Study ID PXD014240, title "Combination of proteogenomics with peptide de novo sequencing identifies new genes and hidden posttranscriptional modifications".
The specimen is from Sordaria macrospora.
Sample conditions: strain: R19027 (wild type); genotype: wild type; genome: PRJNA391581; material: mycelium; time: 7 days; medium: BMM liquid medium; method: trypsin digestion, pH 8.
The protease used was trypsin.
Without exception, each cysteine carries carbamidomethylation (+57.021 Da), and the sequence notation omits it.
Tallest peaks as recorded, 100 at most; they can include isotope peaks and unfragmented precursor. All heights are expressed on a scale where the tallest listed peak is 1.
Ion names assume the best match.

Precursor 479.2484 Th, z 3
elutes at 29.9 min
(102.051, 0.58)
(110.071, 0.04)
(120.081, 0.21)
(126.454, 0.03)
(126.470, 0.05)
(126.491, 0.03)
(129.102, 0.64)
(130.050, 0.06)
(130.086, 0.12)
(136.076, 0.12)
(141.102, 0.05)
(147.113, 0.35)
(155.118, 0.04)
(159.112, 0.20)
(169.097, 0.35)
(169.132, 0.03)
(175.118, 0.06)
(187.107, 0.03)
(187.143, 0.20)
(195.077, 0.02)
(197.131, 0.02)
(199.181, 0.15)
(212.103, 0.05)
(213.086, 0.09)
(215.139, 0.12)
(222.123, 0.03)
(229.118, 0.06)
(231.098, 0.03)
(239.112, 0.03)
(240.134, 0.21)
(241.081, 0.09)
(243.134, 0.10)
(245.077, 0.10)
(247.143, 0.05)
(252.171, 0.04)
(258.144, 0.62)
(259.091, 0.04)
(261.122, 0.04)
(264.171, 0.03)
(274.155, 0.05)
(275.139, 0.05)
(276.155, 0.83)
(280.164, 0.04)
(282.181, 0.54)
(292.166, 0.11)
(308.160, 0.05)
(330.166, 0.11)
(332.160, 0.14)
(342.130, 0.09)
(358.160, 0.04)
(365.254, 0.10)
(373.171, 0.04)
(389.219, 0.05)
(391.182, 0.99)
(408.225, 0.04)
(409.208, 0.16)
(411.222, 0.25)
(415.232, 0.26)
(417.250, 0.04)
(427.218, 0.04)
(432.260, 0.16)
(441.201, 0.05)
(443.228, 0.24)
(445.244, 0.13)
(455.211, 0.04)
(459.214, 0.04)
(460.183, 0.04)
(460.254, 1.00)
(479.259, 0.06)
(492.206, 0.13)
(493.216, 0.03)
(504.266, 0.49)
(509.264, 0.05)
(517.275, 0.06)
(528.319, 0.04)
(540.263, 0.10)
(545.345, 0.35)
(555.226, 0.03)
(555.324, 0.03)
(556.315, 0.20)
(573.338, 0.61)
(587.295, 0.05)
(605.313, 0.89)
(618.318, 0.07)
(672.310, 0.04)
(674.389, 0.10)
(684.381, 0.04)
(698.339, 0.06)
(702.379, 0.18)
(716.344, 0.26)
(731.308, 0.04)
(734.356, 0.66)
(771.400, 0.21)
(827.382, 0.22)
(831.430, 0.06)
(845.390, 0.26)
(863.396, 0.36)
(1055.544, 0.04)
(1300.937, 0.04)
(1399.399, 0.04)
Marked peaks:
147.113	y1
276.155	y2
391.182	y3
504.266	y4
605.313	y5
734.356	y6
863.396	y7
292.166	b2
389.219	b3
460.254	b4
573.338	b5
702.379	b6
831.430	b7
129.102	y1-H2O
130.086	y1-NH3
258.144	y2-H2O
373.171	y3-H2O
587.295	y5-H2O
716.344	y6-H2O
845.390	y7-H2O
274.155	b2-H2O
275.139	b2-NH3
443.228	b4-NH3
555.324	b5-H2O
556.315	b5-NH3
264.171	a2
432.260	a4
545.345	a5
674.389	a6
141.102	PA-CO internal
169.097	PA internal
187.143	TI-CO internal
213.086	ET-H2O internal
215.139	TI internal
229.118	ID internal
231.098	ET internal
241.081	EE-H2O internal
243.134	LE internal
245.077	DE internal
259.091	EE internal
261.122	YP internal
282.181	PAL internal
330.166	TID internal
332.160	YPA internal
358.160	IDE internal
411.222	PALE internal
445.244	YPAL internal
540.263	PALEE internal
136.076	imm(Y)
Sequence: KYPALEETIDEK, probability 99%
Molecular formula: C64H102N14O23
Calculated monoisotopic mass: 1434.7242 Da
Error: -0.6 ppm
Intensity explained: 75%
Bonds covered: 10 of 11
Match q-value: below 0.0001
Protein's organism: Sordaria macrospora
Observed mass: 1434.723 Da